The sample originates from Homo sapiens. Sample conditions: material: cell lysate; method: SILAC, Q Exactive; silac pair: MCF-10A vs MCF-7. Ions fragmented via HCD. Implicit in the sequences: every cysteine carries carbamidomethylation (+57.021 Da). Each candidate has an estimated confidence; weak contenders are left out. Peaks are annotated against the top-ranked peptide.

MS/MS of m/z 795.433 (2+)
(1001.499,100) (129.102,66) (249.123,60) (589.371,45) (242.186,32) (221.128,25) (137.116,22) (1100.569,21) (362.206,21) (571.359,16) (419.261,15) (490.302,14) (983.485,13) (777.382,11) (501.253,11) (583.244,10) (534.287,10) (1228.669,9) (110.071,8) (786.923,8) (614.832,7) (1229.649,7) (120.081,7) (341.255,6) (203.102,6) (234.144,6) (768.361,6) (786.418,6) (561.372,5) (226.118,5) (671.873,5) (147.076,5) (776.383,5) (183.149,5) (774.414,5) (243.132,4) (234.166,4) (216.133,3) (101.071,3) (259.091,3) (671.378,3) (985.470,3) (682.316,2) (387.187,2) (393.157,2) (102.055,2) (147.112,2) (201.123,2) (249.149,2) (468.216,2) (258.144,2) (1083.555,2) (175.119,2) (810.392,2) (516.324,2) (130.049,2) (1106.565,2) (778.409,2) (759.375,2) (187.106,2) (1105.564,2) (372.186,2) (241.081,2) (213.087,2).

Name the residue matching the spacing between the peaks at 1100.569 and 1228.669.
The gap comes to 128.100. The residue that fits is lysine (K), residue mass 128.095.

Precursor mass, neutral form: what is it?
Applying (m/z − 1.00728) × 2 yields 1588.851 Da.

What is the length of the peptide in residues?
Length: 14 residues.

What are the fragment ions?
147.112 y1 +K | 234.144 y2 +S | 419.261 y4 +GK | 534.287 y5 +N(+0.98) | 776.383 y7 +NQ | 1001.499 y9 +PQ | 501.253 y9^2 | 1100.569 y10 +V | 1228.669 y11 +K | 614.832 y11^2 | 671.378 y12^2 +I | 249.123 b2 +TF | 362.206 b3 +I | 490.302 b4 +K | 589.371 b5 +V | 129.102 y1-H2O | 216.133 y2-H2O | 983.485 y9-H2O | 571.359 b5-H2O | 221.128 a2 | 561.372 a5 | 786.923 parent-NH3^2 | 226.118 PQ internal | 242.186 IK internal | 341.255 IKV internal | 468.216 PQNQ internal | 583.244 PQNQN(+0.98) internal | 101.071 imm(Q) | 120.081 imm(F)

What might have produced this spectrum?
TFIKVPQNQN(+0.98)GKSK, near certain

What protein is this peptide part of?
Nucleolin (NCL, P19338), residues 510 to 523.